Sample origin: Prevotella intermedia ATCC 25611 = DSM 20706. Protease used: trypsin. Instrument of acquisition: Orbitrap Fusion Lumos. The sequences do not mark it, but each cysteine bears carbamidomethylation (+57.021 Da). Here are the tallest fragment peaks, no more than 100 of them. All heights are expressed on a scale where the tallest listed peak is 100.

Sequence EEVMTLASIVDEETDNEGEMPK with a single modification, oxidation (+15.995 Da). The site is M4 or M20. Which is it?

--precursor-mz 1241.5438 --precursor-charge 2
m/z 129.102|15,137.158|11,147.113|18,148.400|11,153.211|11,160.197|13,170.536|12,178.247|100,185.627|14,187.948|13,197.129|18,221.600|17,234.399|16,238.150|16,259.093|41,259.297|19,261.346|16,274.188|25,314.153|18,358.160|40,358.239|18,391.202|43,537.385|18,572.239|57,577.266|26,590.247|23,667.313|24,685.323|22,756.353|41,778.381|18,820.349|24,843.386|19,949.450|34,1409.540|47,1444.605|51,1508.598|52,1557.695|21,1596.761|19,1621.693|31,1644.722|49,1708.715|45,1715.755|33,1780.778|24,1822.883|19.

Result: site M20, EEVMTLASIVDEETDNEGEM[Oxidation]PK. Placement on M20 fits y12 at 1409.540, y13 at 1508.598 and y15 at 1708.715; placement on M4 does not.

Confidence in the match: 0.99
Interpreted peaks: 129.102 is y1-H2O, 147.113 is y1, 259.093 is b2, 358.160 is b3, 391.202 is y3, 572.239 is b5-H2O, 577.266 is y5, 590.247 is b5, 685.323 is b6-H2O, 756.353 is b7-H2O, 820.349 is y7, 843.386 is b8-H2O, 1409.540 is y12, 1444.605 is y13-CH4SO, 1508.598 is y13, 1557.695 is y14-CH4SO, 1621.693 is y14, 1644.722 is b15-H2O, 1708.715 is y15, 1715.755 is y16-CH4SO